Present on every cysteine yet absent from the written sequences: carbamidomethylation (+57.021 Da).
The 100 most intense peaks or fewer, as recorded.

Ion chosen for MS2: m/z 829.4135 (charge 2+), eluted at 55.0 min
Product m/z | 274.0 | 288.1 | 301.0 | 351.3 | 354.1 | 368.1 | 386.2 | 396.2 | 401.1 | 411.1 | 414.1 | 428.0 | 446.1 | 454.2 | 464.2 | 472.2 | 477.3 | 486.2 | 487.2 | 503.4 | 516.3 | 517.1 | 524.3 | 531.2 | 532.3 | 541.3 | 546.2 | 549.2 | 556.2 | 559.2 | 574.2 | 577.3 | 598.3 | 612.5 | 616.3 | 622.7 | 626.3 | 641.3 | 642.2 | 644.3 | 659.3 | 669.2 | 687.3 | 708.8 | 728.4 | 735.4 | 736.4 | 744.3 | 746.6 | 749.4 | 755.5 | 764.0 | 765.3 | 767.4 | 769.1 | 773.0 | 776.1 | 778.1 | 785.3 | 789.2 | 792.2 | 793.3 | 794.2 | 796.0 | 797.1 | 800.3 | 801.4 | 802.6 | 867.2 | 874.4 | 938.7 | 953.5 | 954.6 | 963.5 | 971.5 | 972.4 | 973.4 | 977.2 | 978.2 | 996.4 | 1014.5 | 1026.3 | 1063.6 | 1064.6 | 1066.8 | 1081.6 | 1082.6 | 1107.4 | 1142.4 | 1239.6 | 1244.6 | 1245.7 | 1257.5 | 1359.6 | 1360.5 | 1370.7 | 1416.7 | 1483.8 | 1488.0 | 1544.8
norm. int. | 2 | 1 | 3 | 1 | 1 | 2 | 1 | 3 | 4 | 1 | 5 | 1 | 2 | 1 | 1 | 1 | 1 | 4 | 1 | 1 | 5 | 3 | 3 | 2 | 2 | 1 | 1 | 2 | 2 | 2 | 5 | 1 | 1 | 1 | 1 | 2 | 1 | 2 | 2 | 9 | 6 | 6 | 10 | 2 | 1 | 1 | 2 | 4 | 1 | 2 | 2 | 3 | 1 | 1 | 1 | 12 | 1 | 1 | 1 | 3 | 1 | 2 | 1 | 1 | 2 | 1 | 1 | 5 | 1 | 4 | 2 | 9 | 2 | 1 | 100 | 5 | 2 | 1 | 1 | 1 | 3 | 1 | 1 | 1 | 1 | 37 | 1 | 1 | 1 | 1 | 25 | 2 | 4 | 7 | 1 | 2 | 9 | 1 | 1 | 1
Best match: unassigned

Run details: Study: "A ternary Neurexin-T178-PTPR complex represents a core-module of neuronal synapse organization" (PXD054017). Species listed for the study: Mus musculus and Rattus norvegicus. Experimental condition: material: brain membrane fraction; treatment: affinity purification with anti-NXPH1; method: Orbitrap Elite, CID top10. Protease used: trypsin. Fragmentation by CID. Fragment m/z values are accurate only to about 0.5.